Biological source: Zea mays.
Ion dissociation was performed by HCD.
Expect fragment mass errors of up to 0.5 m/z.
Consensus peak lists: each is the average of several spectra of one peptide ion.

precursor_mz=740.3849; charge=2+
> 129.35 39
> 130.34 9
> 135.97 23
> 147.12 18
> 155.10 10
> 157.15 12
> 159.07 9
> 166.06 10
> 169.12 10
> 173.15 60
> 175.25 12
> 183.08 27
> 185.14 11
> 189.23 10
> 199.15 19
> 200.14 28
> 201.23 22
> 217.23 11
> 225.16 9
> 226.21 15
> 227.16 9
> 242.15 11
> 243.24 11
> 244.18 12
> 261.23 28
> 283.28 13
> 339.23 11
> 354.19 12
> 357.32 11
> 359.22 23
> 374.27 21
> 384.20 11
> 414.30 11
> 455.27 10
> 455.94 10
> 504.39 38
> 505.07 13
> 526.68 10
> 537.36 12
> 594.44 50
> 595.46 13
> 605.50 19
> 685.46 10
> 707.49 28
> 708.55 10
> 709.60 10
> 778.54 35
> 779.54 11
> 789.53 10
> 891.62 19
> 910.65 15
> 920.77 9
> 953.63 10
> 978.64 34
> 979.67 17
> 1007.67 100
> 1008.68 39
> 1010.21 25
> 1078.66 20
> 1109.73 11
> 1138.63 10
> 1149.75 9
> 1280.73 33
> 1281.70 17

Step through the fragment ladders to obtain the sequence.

Precursor (2+) at m/z 740.3849: neutral mass 1478.755 Da.

We read the y series from the C-terminus, starting from water plus a proton (19.018):
y1 147.12: +128.10 = K/Q
y2 261.23: +114.11 = N
y3 374.27: +113.04 = L/I
y4 537.36: +163.09 = Y
y5 594.44: +57.08 = G
y6 707.49: +113.05 = L/I
y7 778.54: +71.05 = A
y8 891.62: +113.08 = L/I
y9 978.64: +87.02 = S
y10 1109.73: +131.09 = M
y12 1280.73: +171.00 = maybe G + N; order not shown
How far from the last y ion to MH+? 199.03 = maybe A + K/Q; order not shown

The steps fix [199.03 Da][171.00 Da]MSLALGYLN(K/Q), where a mass stands for residues that they leave open. Each L may be isoleucine.

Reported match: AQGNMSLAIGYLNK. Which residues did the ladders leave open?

- AQ: calculated 199.096, observed 199.03
- GN: calculated 171.064, observed 171.00
The peptide's calculated mass is 1478.755 Da.

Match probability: 99%
Peaks accounted for:
- 147.12: y1
- 183.08: b2-NH3
- 200.14: b2
- 243.24: y2-H2O
- 244.18: y2-NH3
- 261.23: y2
- 354.19: b4-NH3
- 357.32: y3-NH3
- 374.27: y3
- 537.36: y4
- 594.44: y5
- 595.46: y5 M+1
- 685.46: b7-NH3
- 707.49: y6
- 708.55: y6 M+1
- 778.54: y7
- 779.54: y7 M+1
- 891.62: y8
- 978.64: y9
- 979.67: y9 M+1
- 1109.73: y10
- 1280.73: y12
- 1281.70: y12 M+1